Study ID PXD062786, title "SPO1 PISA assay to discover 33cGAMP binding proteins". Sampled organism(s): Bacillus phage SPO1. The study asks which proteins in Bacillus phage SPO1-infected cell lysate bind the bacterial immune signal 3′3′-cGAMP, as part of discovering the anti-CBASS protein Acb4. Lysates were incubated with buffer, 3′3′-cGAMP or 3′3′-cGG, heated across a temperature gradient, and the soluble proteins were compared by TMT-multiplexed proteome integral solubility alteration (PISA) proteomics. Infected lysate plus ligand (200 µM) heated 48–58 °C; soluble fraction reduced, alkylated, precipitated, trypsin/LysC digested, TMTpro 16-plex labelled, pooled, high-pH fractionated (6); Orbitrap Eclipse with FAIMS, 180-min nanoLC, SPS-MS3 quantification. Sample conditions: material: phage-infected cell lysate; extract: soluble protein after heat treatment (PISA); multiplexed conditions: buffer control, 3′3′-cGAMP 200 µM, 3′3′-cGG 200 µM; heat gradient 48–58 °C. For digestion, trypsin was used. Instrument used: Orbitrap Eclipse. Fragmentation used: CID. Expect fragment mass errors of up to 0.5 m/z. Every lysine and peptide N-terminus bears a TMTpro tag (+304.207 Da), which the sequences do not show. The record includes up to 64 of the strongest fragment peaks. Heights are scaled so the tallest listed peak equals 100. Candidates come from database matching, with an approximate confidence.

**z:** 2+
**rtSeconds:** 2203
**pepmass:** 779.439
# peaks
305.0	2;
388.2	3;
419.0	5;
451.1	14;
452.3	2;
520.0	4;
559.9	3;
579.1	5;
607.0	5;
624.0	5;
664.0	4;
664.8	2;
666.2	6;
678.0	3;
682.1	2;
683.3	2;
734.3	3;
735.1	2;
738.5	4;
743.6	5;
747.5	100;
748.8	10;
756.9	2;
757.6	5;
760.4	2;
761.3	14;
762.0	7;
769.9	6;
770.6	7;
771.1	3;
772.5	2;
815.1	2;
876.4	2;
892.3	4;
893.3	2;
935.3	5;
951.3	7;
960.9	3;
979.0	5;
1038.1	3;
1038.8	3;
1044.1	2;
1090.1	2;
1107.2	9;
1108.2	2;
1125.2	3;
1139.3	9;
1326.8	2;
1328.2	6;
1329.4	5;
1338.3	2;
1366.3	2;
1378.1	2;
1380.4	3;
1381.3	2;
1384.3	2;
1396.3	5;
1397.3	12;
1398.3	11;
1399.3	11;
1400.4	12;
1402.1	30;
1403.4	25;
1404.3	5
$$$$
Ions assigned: y1 +K at 451.1, y3 +SQ at 666.2, y8 at 1139.3, b1 +N at 419.0, b2 +T at 520.0, b3 +S at 607.0, b4 +G at 664.0, b6 +DL at 892.3, b8 +SQ at 1107.2, y4-18 or b5-18 at 761.3, y1 isotope at 452.3, b4 isotope at 664.8, b6 isotope at 893.3, b8 isotope at 1108.2
Possible sequences:
1. NTSGDLSQK - 99%
Modified residues: only the fixed ones
Matched intensity: 19%
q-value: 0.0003
Precursor neutral mass: 1556.863 Da